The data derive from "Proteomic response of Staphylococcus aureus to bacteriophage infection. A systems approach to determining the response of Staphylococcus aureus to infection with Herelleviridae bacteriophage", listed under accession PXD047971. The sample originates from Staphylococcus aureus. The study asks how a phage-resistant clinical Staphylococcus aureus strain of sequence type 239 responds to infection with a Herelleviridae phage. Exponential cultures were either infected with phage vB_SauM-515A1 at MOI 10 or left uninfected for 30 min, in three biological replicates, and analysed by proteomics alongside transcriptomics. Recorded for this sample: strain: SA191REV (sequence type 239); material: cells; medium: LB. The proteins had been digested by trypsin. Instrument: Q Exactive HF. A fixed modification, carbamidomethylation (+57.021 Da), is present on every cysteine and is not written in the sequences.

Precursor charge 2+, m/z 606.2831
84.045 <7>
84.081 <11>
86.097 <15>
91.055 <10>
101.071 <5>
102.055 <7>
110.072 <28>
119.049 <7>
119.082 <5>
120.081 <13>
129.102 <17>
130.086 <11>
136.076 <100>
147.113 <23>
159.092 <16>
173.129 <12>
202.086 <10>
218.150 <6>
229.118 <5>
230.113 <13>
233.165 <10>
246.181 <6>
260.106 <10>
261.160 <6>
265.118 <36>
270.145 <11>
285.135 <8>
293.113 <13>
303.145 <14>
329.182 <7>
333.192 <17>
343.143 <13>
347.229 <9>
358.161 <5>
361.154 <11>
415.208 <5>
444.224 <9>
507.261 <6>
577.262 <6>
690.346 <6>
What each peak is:
84.045	immonium E-H2O
84.081	immonium K-NH3
86.097	immonium L/I
101.071	immonium Q
102.055	immonium E
129.102	y(1)-H2O
130.086	y(1)-NH3
136.076	immonium Y
147.113	y(1)
159.092	immonium W
229.118	int LD
230.113	int TQ
265.118	a(2)
293.113	b(2)
333.192	y(2)
358.161	int LDE
444.224	y(3)-H2O
577.262	y(4)
690.346	y(5)
Peptide call: YETQLDEWK
Posterior probability: 99%
Error: +0.8 ppm
Share of listed intensity explained: 61%
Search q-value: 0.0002
Protein match: CTP synthase (pyrG, P65923)
Measured neutral mass: 1210.552 Da
Order not shown by the fragments: Y1-E2, T3-Q4, D6-E7